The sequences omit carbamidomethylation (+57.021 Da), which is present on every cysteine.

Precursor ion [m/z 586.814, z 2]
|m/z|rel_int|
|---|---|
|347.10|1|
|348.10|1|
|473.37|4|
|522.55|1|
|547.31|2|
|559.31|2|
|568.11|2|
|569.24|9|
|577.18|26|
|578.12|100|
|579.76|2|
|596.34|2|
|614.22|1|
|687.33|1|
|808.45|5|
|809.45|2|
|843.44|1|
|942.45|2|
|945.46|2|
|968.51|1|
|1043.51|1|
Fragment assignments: 473.37 = y9(2+), 577.18 = b5, 578.12 = precursor-H2O(2+), 808.45 = y8, 809.45 = y8 iso1
Proposed sequence: QVHPDTGISSK(+4) 90%
PTMs: a SILAC label on K11
Calculated monoisotopic mass: 1171.6135 Da
Matched intensity: 82%
Backbone bonds with an ion: 3 of 10
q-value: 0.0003

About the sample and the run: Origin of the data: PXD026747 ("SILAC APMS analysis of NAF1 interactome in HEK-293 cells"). The sample was sourced from Homo sapiens. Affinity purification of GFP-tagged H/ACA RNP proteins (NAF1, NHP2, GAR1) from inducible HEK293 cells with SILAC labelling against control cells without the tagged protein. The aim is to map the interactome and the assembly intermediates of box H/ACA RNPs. Sample conditions: strain: Flp-In T-REx 293; material: cells; time: 3 h induction. The proteins had been digested by trypsin. Acquired on LTQ Orbitrap Elite. Fragment m/z values are accurate only to about 0.5.